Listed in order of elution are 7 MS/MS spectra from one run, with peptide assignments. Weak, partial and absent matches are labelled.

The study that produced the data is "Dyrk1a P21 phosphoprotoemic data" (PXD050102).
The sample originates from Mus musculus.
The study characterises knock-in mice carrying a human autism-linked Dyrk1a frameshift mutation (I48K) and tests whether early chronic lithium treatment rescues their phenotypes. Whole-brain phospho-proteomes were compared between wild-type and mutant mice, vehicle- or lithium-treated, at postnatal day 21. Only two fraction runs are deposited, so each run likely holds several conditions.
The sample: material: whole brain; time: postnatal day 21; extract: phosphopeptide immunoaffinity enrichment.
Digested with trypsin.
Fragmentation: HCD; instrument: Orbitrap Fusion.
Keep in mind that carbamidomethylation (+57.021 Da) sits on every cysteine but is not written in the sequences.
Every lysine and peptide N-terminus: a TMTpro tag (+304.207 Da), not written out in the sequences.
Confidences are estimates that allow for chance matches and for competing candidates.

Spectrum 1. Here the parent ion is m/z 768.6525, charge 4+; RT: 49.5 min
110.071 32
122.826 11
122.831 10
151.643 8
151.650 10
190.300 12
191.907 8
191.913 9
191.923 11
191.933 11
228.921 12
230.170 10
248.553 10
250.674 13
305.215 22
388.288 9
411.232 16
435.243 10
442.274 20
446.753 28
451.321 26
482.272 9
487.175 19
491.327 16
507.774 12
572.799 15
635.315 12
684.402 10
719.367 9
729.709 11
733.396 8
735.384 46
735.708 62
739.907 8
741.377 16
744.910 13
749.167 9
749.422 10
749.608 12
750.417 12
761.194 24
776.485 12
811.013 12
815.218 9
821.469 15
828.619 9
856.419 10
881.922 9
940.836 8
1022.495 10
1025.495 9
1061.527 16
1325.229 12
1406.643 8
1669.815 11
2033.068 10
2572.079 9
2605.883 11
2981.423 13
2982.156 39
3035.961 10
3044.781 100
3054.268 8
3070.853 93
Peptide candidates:
* HLEHAASTSDDLS(+79.97)DKPEVK | 25%
* HLEHAASTS(+79.97)DDLSDKPEVK | 25%
* HLEHAAS(+79.97)TSDDLSDKPEVK | 25%
* HLEHAAST(+79.97)SDDLSDKPEVK | 15%
Fragment assignments (first sequence): 110.071 immonium H | 305.215 whole tag | 411.232 b4 2+ | 442.274 b1 | 446.753 b5 2+ | 451.321 y1 | 482.272 b6 2+ | 684.402 b3 | 776.485 y4 | 821.469 b4

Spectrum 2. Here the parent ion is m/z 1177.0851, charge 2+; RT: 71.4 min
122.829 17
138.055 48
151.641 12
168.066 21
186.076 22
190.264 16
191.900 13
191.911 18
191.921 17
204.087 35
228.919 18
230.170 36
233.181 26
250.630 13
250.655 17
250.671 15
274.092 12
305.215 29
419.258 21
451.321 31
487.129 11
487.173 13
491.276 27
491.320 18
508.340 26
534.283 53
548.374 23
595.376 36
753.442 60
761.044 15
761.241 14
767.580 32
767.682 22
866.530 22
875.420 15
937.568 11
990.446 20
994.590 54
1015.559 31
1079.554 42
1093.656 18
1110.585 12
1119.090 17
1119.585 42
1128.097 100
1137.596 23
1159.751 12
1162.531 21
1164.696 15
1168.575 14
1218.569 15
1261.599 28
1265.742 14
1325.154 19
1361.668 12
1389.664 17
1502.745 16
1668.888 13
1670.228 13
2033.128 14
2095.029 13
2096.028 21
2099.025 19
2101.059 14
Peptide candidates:
* NDGS(+79.97)QSDTAVGALGTSGK | 65%
* NDGSQS(+79.97)DTAVGALGTSGK | 30%
Fragment assignments (first sequence): 305.215 whole tag | 419.258 b1 | 451.321 y1 | 491.320 y2-NH3 | 508.340 y2 | 534.283 b2 | 595.376 y3 | 753.442 y5 | 866.530 y6 | 875.420 b6-H3PO4 | 937.568 y7 | 990.446 b7-H3PO4 | 994.590 y8 | 1093.656 y9 | 1128.097 parent-H3PO4 2+ | 1162.531 b9-H3PO4 | 1164.696 y10 | 1168.575 parent-NH3 2+ | 1261.599 b10-H3PO4 | 1265.742 y11 | 1389.664 b12-H3PO4 | 1502.745 b13-H3PO4

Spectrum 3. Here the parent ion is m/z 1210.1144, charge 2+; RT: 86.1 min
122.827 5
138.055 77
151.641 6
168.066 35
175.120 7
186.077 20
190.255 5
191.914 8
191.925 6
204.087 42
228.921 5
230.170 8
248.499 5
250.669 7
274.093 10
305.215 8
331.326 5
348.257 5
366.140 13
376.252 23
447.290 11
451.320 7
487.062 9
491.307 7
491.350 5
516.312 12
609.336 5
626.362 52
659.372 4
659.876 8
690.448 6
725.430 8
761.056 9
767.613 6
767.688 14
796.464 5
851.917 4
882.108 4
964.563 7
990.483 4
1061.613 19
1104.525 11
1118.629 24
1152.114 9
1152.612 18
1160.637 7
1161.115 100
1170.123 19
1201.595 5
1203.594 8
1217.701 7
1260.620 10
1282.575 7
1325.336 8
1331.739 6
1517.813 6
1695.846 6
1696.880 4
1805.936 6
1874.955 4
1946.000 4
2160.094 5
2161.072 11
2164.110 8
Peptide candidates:
* AAS(+79.97)GGSSGENVGPPAAVPGPLSR | 75%
* AASGGS(+79.97)SGENVGPPAAVPGPLSR | 10%
* AASGGSS(+79.97)GENVGPPAAVPGPLSR | 5%
Fragment assignments (first sequence): 175.120 y1 | 305.215 whole tag | 348.257 a1 | 376.252 b1 | 447.290 b2 | 516.312 b3-H3PO4 | 609.336 y6-NH3 | 626.362 y6 | 725.430 y7 | 796.464 y8 | 964.563 y10 | 990.483 b9-H3PO4 | 1061.613 y11 | 1104.525 b10-H3PO4 | 1118.629 y12 | 1161.115 parent-H3PO4 2+ | 1201.595 parent-NH3 2+ | 1203.594 b11-H3PO4 | 1217.701 y13 | 1260.620 b12-H3PO4 | 1331.739 y14 | 1517.813 y16 | 1695.846 b17-H3PO4 | 1805.936 y20 | 1874.955 y21-H3PO4 | 1946.000 y22-H3PO4

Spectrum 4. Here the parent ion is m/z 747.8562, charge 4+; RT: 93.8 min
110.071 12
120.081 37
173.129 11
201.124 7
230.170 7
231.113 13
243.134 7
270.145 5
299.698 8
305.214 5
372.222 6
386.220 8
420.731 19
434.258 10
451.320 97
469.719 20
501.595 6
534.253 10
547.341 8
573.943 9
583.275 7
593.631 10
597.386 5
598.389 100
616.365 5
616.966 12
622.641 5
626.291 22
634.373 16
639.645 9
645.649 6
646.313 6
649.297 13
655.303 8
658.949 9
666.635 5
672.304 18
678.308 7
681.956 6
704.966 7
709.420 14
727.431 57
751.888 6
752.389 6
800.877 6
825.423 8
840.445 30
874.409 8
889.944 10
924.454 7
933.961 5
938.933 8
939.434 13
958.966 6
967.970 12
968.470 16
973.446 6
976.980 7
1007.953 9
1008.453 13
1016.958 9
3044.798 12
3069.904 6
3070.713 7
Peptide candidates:
* ELSHS(+79.97)PPRENS(+79.97)FESSLEFK | 99%
Formula: C113[13C]14H198N28[15N]4O46P2 | Monoisotopic mass: 2987.3964 Da | Error: -0.2 ppm | Matched intensity: 58% | Cleavages seen: 9 of 18
Fragment assignments: 110.071 immonium H | 120.081 immonium F | 173.129 int(LS-CO) | 201.124 int(LS) | 243.134 int(LE) | 299.698 y2 2+ | 305.214 whole tag | 386.220 b4 2+ | 420.731 b5-H3PO4 2+ | 434.258 b1 | 451.320 y1 | 469.719 b5 2+ | 547.341 b2 | 598.389 y2 | 616.365 b3-H2O | 634.373 b3 | 658.949 b13 3+ | 709.420 y3-H2O | 727.431 y3 | 800.877 b11-H3PO4 2+ | 874.409 b12-H3PO4 2+ | 938.933 b13-H3PO4 2+ | 939.434 b13-H3PO4 2+ isotope | 968.470 y13-H2O 2+

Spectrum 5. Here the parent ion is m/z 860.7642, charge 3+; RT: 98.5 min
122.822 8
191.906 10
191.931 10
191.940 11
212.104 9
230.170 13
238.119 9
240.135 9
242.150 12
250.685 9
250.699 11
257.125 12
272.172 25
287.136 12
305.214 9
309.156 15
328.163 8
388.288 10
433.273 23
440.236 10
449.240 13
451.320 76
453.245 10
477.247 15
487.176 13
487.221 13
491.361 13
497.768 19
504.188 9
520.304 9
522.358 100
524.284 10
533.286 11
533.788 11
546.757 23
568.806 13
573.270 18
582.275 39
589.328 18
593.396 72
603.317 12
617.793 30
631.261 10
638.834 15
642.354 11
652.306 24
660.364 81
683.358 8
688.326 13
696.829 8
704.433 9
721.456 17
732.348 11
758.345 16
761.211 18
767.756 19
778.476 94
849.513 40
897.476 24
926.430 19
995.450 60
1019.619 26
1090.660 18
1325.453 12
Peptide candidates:
* QSS(+79.97)APAS(+79.97)PAASAAGLAGQAAK | 95%
Formula: C91[13C]14H178N26[15N]4O40P2 | Monoisotopic mass: 2579.2643 Da | Error: +2.5 ppm | Matched intensity: 56% | Cleavages seen: 12 of 20
Fragment assignments: 240.135 int(APA) | 242.150 int(AGL) | 257.125 int(AGQ) | 287.136 int(SAAG) | 305.214 whole tag | 328.163 int(AGQA) | 433.273 b1 | 451.320 y1 | 504.188 int(PAS(+79.97)PA) | 520.304 b2 | 522.358 y2 | 589.328 b3-H3PO4 | 593.396 y3 | 660.364 b4-H3PO4 | 704.433 y4-NH3 | 721.456 y4 | 758.345 b4 | 778.476 y5 | 849.513 y6 | 926.430 b6 | 995.450 b7-H3PO4 | 1019.619 y8 | 1090.660 y9

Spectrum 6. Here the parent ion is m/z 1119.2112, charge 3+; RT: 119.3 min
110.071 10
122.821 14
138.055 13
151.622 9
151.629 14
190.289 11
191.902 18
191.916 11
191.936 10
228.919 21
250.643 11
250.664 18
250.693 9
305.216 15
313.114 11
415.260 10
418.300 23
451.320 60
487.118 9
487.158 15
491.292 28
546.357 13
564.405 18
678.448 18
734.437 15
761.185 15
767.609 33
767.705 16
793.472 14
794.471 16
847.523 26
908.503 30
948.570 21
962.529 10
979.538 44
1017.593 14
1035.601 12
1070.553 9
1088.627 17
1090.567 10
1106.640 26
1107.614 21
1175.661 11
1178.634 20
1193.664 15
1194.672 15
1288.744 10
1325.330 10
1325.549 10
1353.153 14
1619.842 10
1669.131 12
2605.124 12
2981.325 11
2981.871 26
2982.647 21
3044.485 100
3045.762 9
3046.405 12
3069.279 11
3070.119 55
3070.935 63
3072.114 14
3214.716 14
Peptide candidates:
* IQTSLTSASLGSADENS(+79.97)MAQADDNLK | 55%
* IQTSLTSASLGS(+79.97)ADENSMAQADDNLK | 40%
Fragment assignments (first sequence): 305.216 whole tag | 418.300 b1 | 451.320 y1 | 546.357 b2 | 564.405 y2 | 678.448 y3 | 734.437 b4 | 793.472 y4 | 847.523 b5 | 908.503 y5 | 948.570 b6 | 979.538 y6 | 1017.593 b7-H2O | 1035.601 b7 | 1088.627 b8-H2O | 1090.567 y7-NH3 | 1106.640 b8 | 1175.661 b9-H2O | 1178.634 y8 | 1193.664 b9 | 1194.672 b9 isotope | 1288.744 b10-H2O | 1619.842 b14-NH3

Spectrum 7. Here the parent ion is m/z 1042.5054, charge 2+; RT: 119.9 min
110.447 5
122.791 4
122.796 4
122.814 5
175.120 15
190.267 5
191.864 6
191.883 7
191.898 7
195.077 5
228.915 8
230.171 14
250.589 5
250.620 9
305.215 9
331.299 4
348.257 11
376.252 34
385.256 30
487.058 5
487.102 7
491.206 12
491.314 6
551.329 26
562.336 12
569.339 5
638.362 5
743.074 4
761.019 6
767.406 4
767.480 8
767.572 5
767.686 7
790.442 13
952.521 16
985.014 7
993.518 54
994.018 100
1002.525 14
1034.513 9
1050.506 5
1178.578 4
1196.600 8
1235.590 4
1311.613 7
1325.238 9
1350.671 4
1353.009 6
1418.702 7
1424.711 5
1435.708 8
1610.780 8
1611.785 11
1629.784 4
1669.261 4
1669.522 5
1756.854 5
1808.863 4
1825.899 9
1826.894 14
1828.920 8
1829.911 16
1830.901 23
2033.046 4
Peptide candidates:
* AWLDEDSNLSPS(+79.97)PLR | 80%
* AWLDEDSNLS(+79.97)PSPLR | 15%
Fragment assignments (first sequence): 175.120 y1 | 305.215 whole tag | 348.257 a1 | 376.252 b1 | 385.256 y3 | 551.329 y5-H3PO4 | 562.336 b2 | 638.362 y6-H3PO4 | 790.442 b4 | 952.521 y9-H3PO4 | 993.518 parent-H3PO4 2+ | 994.018 parent-H3PO4 2+ isotope | 1034.513 b6 | 1050.506 y9 | 1196.600 y11-H3PO4 | 1235.590 b8 | 1311.613 y12-H3PO4 | 1424.711 y13-H3PO4 | 1435.708 b10 | 1610.780 y14-H3PO4 | 1611.785 y14-H3PO4 isotope